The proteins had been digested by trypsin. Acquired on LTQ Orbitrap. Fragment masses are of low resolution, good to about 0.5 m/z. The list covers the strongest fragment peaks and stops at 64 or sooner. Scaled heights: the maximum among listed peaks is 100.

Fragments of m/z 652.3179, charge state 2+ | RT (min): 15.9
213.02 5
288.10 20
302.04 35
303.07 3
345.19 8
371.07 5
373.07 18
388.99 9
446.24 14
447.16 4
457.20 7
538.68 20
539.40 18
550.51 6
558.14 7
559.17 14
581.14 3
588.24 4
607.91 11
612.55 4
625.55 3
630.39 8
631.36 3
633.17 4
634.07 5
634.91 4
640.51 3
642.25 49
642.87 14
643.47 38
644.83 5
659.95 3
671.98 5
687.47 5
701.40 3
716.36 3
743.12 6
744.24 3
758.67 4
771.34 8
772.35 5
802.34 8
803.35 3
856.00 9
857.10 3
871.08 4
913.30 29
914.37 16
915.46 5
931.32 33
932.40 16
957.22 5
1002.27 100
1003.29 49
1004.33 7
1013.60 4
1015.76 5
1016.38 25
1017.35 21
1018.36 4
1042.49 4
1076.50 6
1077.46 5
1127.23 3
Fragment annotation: {"302.04": "y3", "373.07": "y4", "716.36": "y7", "588.24": "b5", "802.34": "b7", "931.32": "b8", "1002.27": "b9", "913.30": "b8-H2O", "607.91": "b11^2 or y11-H2O^2", "803.35": "b7 13C", "932.40": "b8 13C", "1003.29": "b9 13C"}
Suggested sequence: AVNFRVDEAPDA
Estimated confidence: firm, 99%
Calculated mass: 1302.6204 Da; Precursor error: +0.6 ppm; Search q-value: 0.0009